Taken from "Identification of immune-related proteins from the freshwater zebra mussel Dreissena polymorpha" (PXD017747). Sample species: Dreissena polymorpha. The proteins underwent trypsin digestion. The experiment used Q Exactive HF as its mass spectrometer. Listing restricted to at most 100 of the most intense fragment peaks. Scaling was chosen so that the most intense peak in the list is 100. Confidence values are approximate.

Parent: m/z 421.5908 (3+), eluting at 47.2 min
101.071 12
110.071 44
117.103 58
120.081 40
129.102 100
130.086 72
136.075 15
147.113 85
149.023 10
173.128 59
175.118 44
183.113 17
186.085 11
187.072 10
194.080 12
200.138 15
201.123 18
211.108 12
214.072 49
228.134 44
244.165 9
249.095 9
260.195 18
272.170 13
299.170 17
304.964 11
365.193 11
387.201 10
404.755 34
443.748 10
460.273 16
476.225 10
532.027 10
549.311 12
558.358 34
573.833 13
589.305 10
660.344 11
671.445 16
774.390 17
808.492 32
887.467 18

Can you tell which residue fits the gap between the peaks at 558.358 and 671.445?
The spacing comes out at 113.087. That corresponds to leucine or isoleucine (L/I), residue mass 113.084.

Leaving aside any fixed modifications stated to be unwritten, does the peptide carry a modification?
Nope.

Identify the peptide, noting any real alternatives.
#1 VQVQHIANLIK - 99%

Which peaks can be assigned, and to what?
immonium Q: 101.07
immonium H: 110.07
y1-H2O: 129.10
y1-NH3: 130.09
y1: 147.11
internal-AN: 186.09
a2: 200.14
b2-NH3: 211.11
b2: 228.13
y4^2+: 244.17
y2: 260.20
internal-IAN: 299.17
internal-VQH: 365.19
y7^2+: 404.76
y8-NH3^2+: 460.27
y5: 558.36
y10-NH3^2+: 573.83
y6: 671.45

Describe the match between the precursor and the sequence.
The deviation from the calculated m/z of 421.5908 is -0.1 ppm.

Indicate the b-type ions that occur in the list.
b2.